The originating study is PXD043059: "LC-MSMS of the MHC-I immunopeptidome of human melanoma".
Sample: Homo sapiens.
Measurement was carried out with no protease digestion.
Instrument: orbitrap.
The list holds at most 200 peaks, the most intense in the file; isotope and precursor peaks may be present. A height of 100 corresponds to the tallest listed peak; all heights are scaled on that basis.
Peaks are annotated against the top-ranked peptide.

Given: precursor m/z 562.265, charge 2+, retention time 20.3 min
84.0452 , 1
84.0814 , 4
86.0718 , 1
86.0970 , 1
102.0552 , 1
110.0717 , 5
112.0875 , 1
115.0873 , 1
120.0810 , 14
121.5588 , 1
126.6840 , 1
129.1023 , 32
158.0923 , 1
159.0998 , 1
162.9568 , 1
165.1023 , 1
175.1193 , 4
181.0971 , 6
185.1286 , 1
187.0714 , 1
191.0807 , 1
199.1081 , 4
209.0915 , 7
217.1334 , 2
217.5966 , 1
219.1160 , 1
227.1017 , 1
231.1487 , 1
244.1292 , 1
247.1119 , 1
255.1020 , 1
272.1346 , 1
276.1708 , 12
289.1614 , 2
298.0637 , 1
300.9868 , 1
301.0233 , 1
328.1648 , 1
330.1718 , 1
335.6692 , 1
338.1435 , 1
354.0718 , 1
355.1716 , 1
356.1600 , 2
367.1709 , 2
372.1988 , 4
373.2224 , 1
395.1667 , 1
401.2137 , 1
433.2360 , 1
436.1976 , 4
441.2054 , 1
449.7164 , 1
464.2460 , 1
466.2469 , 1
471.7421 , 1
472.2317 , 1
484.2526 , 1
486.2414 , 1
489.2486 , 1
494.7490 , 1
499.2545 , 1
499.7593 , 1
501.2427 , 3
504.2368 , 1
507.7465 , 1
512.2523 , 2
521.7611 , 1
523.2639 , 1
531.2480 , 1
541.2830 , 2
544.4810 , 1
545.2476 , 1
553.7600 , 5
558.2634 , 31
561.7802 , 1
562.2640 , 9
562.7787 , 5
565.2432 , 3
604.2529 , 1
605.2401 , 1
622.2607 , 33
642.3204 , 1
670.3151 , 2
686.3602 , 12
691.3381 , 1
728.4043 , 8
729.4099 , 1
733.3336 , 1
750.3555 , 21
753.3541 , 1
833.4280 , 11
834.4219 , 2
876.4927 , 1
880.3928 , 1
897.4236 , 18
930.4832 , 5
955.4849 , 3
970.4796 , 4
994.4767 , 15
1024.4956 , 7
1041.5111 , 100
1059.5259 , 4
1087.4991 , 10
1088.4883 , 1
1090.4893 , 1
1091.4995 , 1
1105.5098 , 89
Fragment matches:
m/z 175.1193: y1
m/z 289.1614: y2
m/z 436.1976: y3
m/z 565.2432: y4
m/z 622.2607: y5
m/z 750.3555: y6
m/z 897.4236: y7
m/z 994.4767: y8
m/z 227.1017: b2
m/z 158.0923: y1-NH3
m/z 272.1346: y2-NH3
m/z 372.1988: y3-CH4SO
m/z 501.2427: y4-CH4SO
m/z 558.2634: y5-CH4SO
m/z 604.2529: y5-H2O
m/z 605.2401: y5-NH3
m/z 686.3602: y6-CH4SO
m/z 733.3336: y6-NH3
m/z 367.1709: y6-NH3^2
m/z 833.4280: y7-CH4SO
m/z 880.3928: y7-NH3
m/z 930.4832: y8-CH4SO
m/z 209.0915: b2-H2O
m/z 356.1600: b3-H2O
m/z 484.2526: b4-H2O
m/z 670.3151: b6-H2O
m/z 102.0552: a1
m/z 199.1081: a2
m/z 562.2640: parent^2
m/z 373.2224: internal PFK
m/z 84.0452: imm(E-H2O)
m/z 84.0814: imm(K-NH3)
m/z 112.0875: imm(R-NH3)
m/z 120.0810: imm(F)
Best hit: EPFKGEM[Oxidation]NR
Confidence in the match: 99%
Competing matches: none
Modifications: oxidation on M7; Share of listed intensity explained: 40%; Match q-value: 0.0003; Protein: Chromodomain-helicase-DNA-binding protein 4 (CHD4, Q14839); Residues: 1763-1771; Species: Homo sapiens; Precursor neutral mass: 1122.515 Da; Order not shown by the fragments: none